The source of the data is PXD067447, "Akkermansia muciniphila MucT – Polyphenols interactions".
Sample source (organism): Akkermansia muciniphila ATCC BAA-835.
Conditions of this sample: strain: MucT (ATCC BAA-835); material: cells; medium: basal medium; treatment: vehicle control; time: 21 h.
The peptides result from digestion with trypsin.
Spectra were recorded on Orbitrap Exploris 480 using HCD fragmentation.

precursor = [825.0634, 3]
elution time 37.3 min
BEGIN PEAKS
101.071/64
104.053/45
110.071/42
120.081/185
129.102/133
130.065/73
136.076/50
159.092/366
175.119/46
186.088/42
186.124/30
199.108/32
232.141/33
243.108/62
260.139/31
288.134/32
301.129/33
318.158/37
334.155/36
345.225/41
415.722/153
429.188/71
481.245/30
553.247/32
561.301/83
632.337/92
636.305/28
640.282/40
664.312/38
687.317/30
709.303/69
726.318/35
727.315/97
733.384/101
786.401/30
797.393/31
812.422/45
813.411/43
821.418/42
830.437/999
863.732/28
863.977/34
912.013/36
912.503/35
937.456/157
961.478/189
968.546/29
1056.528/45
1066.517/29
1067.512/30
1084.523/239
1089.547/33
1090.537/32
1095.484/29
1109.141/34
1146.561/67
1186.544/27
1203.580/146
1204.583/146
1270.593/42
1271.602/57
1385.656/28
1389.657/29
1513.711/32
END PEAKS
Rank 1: TWQHSSPLFWGGQMPTASELGR
Conf.: 0.99
Modifications: none | Matched intensity: 83% | Bonds covered: 17 of 21 | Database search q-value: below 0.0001 | Precursor neutral mass: 2472.168 Da
Fragment matches: imm(Q) (101.07), imm(M) (104.05), imm(H) (110.07), imm(F) (120.08), imm(W) (159.09), y1 (175.12), int(GQ) (186.09), int(PT) (199.11), y2 (232.14), int(GGQ) (243.11), a2 (260.14), b2 (288.13), int(WGG) (301.13), int(FW) (334.16), y3 (345.23), y8^2+ (415.72), int(WGGQ) (429.19), y9^2+ (481.25), b4 (553.25), y5 (561.30), y6 (632.34), b5 (640.28), b11^2+ (664.31), b6-H2O (709.30), b6 (727.32), y7 (733.38), y8-H2O (812.42), y8-NH3 (813.41), y8 (830.44), b8 (937.46), y9 (961.48), a9 (1056.53), b9-H2O (1066.52), b9-H2O isotope (1067.51), b9 (1084.52), y10 (1089.55), y11 (1146.56), y12 (1203.58), y12 isotope (1204.58), b10 (1270.59), b10 isotope (1271.60), y13 (1389.66)